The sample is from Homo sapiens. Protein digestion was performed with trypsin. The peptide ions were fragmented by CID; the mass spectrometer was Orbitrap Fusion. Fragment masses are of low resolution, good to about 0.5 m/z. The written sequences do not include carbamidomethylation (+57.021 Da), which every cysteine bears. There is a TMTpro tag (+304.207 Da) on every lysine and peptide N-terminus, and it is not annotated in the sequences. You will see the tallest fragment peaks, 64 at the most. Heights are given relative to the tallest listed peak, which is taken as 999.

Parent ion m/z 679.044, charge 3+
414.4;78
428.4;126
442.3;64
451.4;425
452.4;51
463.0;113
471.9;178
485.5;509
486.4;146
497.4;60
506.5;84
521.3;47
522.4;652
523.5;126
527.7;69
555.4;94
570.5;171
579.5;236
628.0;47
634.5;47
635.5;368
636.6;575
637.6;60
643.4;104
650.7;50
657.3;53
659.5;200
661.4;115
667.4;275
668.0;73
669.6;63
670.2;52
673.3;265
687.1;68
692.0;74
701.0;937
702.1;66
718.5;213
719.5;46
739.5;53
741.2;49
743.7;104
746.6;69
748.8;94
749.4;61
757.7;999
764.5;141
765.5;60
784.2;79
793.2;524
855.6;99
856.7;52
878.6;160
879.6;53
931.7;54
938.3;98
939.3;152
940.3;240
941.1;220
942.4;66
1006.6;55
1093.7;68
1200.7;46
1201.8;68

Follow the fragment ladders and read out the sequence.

Given a precursor m/z of 679.044 and a charge of 3+, the neutral mass equals 2034.110 Da.

y series (read from the C-terminus; start 19.018, water plus a proton):
y1 451.4: +432.4 = K(+304.21)
y2 522.4: +71.0 = A
y3 635.5: +113.1 = L/I
y4 764.5: +129.0 = E
y5 878.6: +114.1 = N
y6 1006.6: +128.0 = Q
y7 1093.7: +87.1 = S
Mass difference, last y ion to MH+: 941.4 = unidentified residues

The b ions, taken from the N-terminus, build up from a proton (1.007):
b1 442.3: +441.3 = H with the terminal +304.21
b2 555.4: +113.1 = L/I
b3 718.5: +163.1 = Y
b4 855.6: +137.1 = H

From b 855.6, y 1093.7 and the neutral mass: 86.8 = S

Matched to HLYHSSQNELAK, 2034.114 Da calc. The mass differences alone cannot distinguish L from I.

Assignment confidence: 99%
Assigned peaks:
b10^2: 757.7
b9^2: 701.0
y2: 522.4
b8^2: 636.6
b11^2: 793.2
y1: 451.4
y3: 635.5
p-H2O^3: 673.3
b7^2: 579.5
b3: 718.5
y9^2: 659.5
b5^2: 471.9
b7-H2O^2: 570.5
y5: 878.6
y4: 764.5
b4^2: 428.4
y2+i: 523.5
b4: 855.6
b2: 555.4
b6-H2O^2: 506.5
a1: 414.4
y4-H2O: 746.6
y7: 1093.7
b1: 442.3
y4+i: 765.5
y6: 1006.6
y5+i: 879.6
b4+i: 856.7
y1+i: 452.4
b3+i: 719.5